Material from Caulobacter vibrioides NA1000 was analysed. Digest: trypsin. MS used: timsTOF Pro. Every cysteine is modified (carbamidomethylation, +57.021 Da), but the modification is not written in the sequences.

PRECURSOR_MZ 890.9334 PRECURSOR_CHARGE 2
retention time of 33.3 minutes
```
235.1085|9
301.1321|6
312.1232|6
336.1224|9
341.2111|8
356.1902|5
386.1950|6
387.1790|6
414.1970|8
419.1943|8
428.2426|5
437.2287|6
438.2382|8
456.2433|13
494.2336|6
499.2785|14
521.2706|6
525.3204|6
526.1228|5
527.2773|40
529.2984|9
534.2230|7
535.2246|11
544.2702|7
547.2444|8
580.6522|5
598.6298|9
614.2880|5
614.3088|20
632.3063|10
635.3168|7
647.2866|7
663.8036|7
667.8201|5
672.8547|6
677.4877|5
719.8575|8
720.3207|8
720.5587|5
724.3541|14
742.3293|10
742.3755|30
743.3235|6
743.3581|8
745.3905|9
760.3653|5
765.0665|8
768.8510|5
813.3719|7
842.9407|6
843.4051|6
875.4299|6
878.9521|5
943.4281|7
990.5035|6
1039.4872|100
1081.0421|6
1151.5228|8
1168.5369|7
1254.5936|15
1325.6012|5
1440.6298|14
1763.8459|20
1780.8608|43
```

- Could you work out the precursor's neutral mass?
  With 1.00728 as the proton mass, (m/z − 1.00728) × 2 = 1779.852 Da.

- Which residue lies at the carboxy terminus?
  It is glutamate (E).

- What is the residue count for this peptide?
  18 residues.

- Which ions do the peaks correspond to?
  1039.4872 y10, 1780.8608 p, 527.2773 b6, 742.3755 b8, 614.3088 b7, 1254.5936 y12, 724.3541 b8-H2O, 1440.6298 y14, 456.2433 b5, 742.3293 y7, 336.1224 y3, 414.1970 int SQPT, 438.2382 b5-H2O, 534.2230 y5, 672.8547 b14^2+, 768.8510 y15-NH3^2+, 1325.6012 y13

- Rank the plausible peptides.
  #1 GGLIDASQPTVHAPTMGE, probability 99%